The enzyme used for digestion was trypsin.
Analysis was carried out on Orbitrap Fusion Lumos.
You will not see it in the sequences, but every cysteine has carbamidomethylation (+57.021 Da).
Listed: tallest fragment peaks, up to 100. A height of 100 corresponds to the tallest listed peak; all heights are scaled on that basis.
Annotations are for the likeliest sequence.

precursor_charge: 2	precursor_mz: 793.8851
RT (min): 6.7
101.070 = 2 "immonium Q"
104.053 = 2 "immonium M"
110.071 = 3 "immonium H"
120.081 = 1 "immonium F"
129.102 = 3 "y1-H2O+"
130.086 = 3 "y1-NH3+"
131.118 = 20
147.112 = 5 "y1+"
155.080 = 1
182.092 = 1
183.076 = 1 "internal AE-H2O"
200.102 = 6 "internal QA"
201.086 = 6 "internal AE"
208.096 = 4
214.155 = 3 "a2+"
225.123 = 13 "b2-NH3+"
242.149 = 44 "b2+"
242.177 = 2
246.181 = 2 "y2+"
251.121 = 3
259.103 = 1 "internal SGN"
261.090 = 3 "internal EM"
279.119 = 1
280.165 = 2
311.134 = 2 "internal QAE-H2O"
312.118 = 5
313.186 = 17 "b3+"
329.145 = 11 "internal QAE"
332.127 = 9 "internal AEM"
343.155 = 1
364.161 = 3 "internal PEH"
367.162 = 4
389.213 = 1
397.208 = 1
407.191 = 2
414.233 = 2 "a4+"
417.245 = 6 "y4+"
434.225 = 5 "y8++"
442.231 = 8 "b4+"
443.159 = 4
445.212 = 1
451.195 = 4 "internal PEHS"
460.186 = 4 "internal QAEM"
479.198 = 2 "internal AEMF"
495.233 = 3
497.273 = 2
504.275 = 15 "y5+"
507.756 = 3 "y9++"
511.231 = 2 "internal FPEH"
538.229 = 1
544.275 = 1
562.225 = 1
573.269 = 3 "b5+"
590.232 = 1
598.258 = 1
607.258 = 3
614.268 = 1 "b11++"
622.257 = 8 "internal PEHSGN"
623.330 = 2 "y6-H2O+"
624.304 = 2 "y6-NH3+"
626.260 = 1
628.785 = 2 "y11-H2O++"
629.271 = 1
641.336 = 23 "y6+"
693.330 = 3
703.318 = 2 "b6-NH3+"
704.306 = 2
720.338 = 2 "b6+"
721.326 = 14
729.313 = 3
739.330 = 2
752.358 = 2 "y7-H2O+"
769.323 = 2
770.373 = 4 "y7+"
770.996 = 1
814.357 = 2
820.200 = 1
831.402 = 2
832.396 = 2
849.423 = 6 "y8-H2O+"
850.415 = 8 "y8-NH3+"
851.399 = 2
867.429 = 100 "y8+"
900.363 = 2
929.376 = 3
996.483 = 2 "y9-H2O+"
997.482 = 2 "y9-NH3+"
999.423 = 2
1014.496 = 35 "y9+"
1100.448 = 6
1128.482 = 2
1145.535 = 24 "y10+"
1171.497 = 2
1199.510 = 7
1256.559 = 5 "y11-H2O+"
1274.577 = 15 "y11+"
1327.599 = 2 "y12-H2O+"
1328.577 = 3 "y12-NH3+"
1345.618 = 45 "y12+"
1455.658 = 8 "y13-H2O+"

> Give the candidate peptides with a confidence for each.
- IQAEMFPEHSGNVK: very strong, 99%

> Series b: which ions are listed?
b2, b3, b4, b5, b6 and b11.

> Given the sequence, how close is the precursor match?
m/z calculated: 793.8852. Resulting error: -0.1 ppm.